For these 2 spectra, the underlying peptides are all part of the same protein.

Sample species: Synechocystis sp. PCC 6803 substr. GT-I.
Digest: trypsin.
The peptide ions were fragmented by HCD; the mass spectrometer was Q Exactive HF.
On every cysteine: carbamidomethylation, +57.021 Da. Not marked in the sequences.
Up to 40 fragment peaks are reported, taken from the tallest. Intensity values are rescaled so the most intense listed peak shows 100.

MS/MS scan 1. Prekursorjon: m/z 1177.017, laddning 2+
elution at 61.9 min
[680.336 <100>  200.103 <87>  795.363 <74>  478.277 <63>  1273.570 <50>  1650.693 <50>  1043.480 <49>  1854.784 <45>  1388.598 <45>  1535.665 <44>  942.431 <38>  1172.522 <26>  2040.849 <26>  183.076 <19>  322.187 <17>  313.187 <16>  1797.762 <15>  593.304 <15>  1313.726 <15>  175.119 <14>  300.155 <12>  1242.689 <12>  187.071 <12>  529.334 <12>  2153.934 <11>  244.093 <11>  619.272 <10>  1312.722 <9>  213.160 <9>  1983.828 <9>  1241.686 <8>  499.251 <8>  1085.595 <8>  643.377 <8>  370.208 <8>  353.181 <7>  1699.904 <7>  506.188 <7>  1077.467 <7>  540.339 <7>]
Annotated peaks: 175.119 (y1) | 183.076 (b2-17) | 187.071 (int. GE) | 200.103 (b2) | 244.093 (int. GEG) | 300.155 (int. LGE) | 313.187 (b3) | 322.187 (y2) | 353.181 (b4-17) | 370.208 (b4) | 478.277 (y4) | 499.251 (b5) | 593.304 (y5) | 680.336 (y6) | 795.363 (y7) | 942.431 (y8) | 1043.480 (y9) | 1077.467 (y19^2+) | 1172.522 (y10) | 1273.570 (y11) | 1388.598 (y12) | 1535.665 (y13) | 1650.693 (y14) | 1797.762 (y15) | 1854.784 (y16) | 1983.828 (y17) | 2040.849 (y18) | 2153.934 (y19)
Call: AQLGEGFDFDTETFN[Deamidated]SDGVFR 99%

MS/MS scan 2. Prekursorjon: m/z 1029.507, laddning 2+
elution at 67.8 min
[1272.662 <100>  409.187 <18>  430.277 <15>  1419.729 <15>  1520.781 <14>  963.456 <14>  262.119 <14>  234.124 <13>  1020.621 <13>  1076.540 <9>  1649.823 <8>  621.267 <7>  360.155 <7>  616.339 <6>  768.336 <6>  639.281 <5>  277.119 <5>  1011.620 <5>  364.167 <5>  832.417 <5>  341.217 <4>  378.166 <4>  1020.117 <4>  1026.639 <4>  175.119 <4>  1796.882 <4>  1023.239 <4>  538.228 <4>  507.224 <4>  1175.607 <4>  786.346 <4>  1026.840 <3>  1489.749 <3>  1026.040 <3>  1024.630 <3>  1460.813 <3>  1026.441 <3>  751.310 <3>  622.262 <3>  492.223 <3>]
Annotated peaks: 175.119 (y1) | 234.124 (a2) | 262.119 (b2) | 277.119 (int. FE) | 360.155 (int. FET-18) | 378.166 (int. FET) | 409.187 (b3) | 430.277 (y4) | 538.228 (b4) | 616.339 (y6) | 621.267 (b5-18) | 639.281 (b5) | 768.336 (b6-18) | 786.346 (b6) | 832.417 (y8) | 963.456 (y9) | 1076.540 (y10) | 1175.607 (y11) | 1272.662 (y12) | 1419.729 (y13) | 1520.781 (y14) | 1649.823 (y15) | 1796.882 (y16)
Call: NFFETFPVIMTDADGVVR 99%

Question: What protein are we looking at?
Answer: Photosystem II CP47 reaction center protein (psbB, P05429).

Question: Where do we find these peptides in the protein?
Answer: NFFETFPVIMTDADGVVR (361-378), AQLGEGFDFDTETFNSDGVFR (424-444).

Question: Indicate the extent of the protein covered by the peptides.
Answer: Covered residues: 39/507 (8%).